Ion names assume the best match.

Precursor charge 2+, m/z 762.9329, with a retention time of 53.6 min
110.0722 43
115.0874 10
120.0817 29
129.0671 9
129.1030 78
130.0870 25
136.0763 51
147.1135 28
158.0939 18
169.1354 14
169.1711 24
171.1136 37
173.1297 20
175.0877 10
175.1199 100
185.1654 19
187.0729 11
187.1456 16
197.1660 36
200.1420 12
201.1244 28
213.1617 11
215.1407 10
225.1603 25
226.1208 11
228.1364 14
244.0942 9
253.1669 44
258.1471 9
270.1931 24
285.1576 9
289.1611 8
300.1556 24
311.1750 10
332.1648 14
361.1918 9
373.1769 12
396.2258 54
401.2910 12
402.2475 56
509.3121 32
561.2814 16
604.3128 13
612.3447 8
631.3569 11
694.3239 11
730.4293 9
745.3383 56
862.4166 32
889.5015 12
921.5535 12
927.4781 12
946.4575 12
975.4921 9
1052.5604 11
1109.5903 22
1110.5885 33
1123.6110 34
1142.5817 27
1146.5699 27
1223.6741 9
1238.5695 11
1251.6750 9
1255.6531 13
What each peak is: 175.1199 [y(1) +R] | 402.2475 [y(3) +QV] | 604.3128 [y(5) +SD] | 946.4575 [y(8) +NVE] | 1142.5817 [y(10) +PV] | 1255.6531 [y(11) +L] | 270.1931 [b(2) +LR] | 921.5535 [b(8)] | 1123.6110 [b(10) +SD] | 1251.6750 [b(11) +Q] | 158.0939 [y(1)-NH3] | 253.1669 [b(2)-NH3] | 1223.6741 [a(11)]
Proposed sequence: LRLPVNVESDQVR [secure]
Modifications: none
Chemical formula: C65H113N21O21
Theoretical neutral mass: 1523.8420 Da
Precursor error: +6.1 ppm
Explained intensity: 26%
Bonds covered: 7 of 12
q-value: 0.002
Neutral mass: 1523.851 Da
Specificity: one end was not made by the enzyme
Stretches of unproven order: L1-R2, P4-V5, N6-E8, S9-D10

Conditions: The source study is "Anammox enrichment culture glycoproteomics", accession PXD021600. The study's record names Candidatus Kuenenia stuttgartensis and Candidatus Brocadia sapporoensis. Bead-beating lysis, TCA precipitation, reduction/alkylation, trypsin digestion, HLB desalting, optional ZIC glycopeptide enrichment or in-gel digestion; nanoLC C18 on Q Exactive Plus, DDA top10 (MS2 17K or 140K resolution). The sample was digested using trypsin. The fragments were produced by HCD.